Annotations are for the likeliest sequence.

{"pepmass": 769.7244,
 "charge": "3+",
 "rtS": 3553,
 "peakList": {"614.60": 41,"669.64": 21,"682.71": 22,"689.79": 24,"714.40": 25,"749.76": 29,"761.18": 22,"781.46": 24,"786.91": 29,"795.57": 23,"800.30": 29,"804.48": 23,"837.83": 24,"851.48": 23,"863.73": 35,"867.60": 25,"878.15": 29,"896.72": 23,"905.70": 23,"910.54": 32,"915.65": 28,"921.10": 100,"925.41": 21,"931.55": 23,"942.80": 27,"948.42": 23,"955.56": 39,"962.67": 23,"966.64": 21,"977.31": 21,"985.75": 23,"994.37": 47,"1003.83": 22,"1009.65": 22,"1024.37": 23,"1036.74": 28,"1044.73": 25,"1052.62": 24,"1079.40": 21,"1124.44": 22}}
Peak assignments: 614.60 [b16+++], 714.40 [b12++], 804.48 [b7+], 863.73 [b15++], 921.10 [b16++], 994.37 [b17++]
Peptide call: LKYKAISEELDHALNDM(ox)TSI
Posterior probability: 0.90
Not ruled out: n/a
Mods: oxidation on M17
Elemental formula: C100H163N25O35S
Precursor mass error: +2.1 ppm
Explained intensity: 24%
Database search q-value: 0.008
Neutral mass: 2306.151 Da
Stretches of unproven order: L1-S7, E8-H12, A13-N15, T18-I20

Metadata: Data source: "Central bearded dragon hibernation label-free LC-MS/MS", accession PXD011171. The material is from Pogona vitticeps. The protease here was trypsin. Spectra from Orbitrap Fusion Lumos. Low-resolution MS/MS; allow 0.5 m/z on fragment masses.